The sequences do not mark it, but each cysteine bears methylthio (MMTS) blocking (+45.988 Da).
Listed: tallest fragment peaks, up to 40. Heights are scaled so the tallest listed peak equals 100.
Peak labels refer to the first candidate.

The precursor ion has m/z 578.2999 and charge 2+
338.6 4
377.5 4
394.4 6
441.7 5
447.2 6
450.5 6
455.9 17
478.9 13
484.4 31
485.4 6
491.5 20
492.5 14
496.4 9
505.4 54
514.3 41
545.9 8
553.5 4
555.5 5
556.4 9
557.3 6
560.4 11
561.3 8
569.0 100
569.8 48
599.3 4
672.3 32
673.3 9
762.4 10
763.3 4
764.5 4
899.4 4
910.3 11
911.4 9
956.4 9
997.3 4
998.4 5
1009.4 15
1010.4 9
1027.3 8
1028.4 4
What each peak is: p-H2O 2+ at 569.0, b9 2+ or y9-H2O 2+ at 505.4, y9 2+ at 514.3, b6 at 672.3, y4 at 484.4, b8 2+ at 455.9, b9 at 1009.4, y8 2+ at 478.9, b8 at 910.3, y6 at 762.4, y8 at 956.4, b6 isotope at 673.3, y9 at 1027.3, y4 isotope at 485.4, y6 isotope at 763.3, y5 at 599.3, y9 isotope at 1028.4, y7 at 899.4
Candidates:
#1 KAGHYDTHVK: 99%
Modifications: none
Molecular formula: C51H78N16O15
Calculated monoisotopic mass: 1154.5833 Da
Matched intensity: 65%
Bonds covered: 8 of 9
Organism: Bemisia tabaci

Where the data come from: The sample comes from Bemisia tabaci. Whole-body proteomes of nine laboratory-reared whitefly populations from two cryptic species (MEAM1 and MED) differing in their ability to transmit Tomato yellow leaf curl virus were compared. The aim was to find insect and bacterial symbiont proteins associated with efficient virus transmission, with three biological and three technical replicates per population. The protease used was trypsin. Spectra were acquired on LTQ Orbitrap Velos. Fragments were measured at unit resolution, so match them within 0.5 m/z.